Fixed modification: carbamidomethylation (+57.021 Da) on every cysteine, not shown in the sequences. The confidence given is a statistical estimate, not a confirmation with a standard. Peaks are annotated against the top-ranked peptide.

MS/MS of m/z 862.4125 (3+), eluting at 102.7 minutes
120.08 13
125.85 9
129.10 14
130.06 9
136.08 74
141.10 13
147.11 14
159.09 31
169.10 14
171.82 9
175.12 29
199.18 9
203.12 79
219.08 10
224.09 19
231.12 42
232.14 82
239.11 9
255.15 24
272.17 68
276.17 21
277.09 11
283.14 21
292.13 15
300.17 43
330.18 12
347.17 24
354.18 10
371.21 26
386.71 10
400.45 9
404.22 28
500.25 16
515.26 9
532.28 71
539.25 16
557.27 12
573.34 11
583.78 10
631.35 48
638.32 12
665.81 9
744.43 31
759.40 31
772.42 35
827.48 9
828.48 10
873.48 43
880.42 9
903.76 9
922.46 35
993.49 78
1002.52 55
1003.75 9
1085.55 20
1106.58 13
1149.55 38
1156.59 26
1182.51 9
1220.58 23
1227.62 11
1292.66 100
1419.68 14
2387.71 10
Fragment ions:
| m/z | ion |
|---|---|
| 175.12 | y1 +R |
| 276.17 | y2 +T |
| 404.22 | y3 +Q |
| 532.28 | y4 +Q |
| 631.35 | y5 +V |
| 744.43 | y6 +L |
| 873.48 | y7 +E |
| 1002.52 | y8 +E |
| 1149.55 | y9 +M[Oxidation] |
| 1220.58 | y10 +A |
| 1419.68 | y13 +GAA |
| 231.12 | b2 +MV |
| 330.18 | b3 +V |
| 880.42 | b8 |
| 515.26 | y4-NH3 |
| 1085.55 | y9-CH4SO |
| 1156.59 | y10-CH4SO |
| 1227.62 | y11-CH4SO |
| 500.25 | b5-H2O |
| 203.12 | a2 |
| 219.08 | internal-AM[Oxidation] |
| 277.09 | internal-M[Oxidation]E |
| 292.13 | internal-YQ |
| 136.08 | imm(Y) |
Ranked matches:
  MVVSTYQAASGAGAAAM[Oxidation]EELVQQTR - 0.99
PTMs: oxidation on M17
Theoretical neutral mass: 2584.2261 Da
Precursor mass error: -4.0 ppm
Intensity explained: 45%
Bond coverage: 14 of 24
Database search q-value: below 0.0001
Measured neutral mass: 2584.216 Da
Stretches of unproven order: M1-V2, S4-A8, A9-A12, G13-A15

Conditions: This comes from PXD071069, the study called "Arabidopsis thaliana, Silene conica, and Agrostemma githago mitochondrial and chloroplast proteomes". The study asks how loss of mitochondrial tRNA and ribosomal protein genes has reshaped the mitochondrial translation machinery, by comparing proteomes of purified mitochondria, purified chloroplasts and total leaf tissue across flowering plants with different mitochondrial gene content. Two biological replicates were taken per species and sample type. This subset holds the Arabidopsis thaliana purified chloroplast replicates. Sample details: organism: Arabidopsis thaliana; strain: Col-0; material: purified chloroplasts from rosette leaves; time: about 9 weeks after sowing; medium: potting mix, short day (10 h light); extract: PreOmics iST lysis, S-trap tryptic digest. The sample was digested using trypsin. For these measurements the instrument was Q Exactive HF and fragmentation was done by HCD.